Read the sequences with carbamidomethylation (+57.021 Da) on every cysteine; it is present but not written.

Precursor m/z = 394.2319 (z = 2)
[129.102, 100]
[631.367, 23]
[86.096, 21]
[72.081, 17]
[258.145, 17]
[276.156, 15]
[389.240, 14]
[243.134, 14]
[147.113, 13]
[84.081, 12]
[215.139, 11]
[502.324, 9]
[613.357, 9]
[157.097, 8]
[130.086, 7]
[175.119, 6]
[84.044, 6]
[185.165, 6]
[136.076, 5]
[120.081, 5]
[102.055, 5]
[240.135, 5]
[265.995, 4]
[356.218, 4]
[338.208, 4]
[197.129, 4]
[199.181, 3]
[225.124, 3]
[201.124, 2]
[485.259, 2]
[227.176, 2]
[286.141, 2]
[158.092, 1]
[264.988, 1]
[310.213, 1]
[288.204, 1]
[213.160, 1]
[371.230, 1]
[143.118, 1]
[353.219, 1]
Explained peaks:
ion	m/z
y1 +K	147.113
y2 +E	276.156
y3 +L	389.240
y4 +L	502.324
y5 +E	631.367
b2 +GV	157.097
b3 +E	286.141
y1-NH3	130.086
y3-H2O	371.230
y5-H2O	613.357
a2	129.102
a3	258.145
LL-CO internal	199.181
EL-CO internal	215.139
EL-H2O internal	225.124
LL internal	227.176
EL internal	243.134
ELL-H2O internal	338.208
ELL internal	356.218
ELLE internal	485.259
imm. V	72.081
imm. E-H2O	84.044
imm. K-NH3	84.081
imm. L/I	86.096
imm. E	102.055
Peptide call: GVELLEK (99%)
Elemental formula: C35H62N8O12
Explained intensity: 88%
Bonds covered: 5 of 6
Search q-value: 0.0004
From protein: Uncharacterized protein (KIW84_071256, A0A9D4VIB0)
Location: 104-110
Species: Pisum sativum
Precursor neutral mass: 786.449 Da
Order not fixed by the main ion series: G1-V2

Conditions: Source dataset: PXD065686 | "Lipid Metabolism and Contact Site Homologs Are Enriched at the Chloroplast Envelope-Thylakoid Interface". This sample is of Lathyrus oleraceus origin. The peptides come from proteins digested with trypsin. The measurements were made on Orbitrap Eclipse.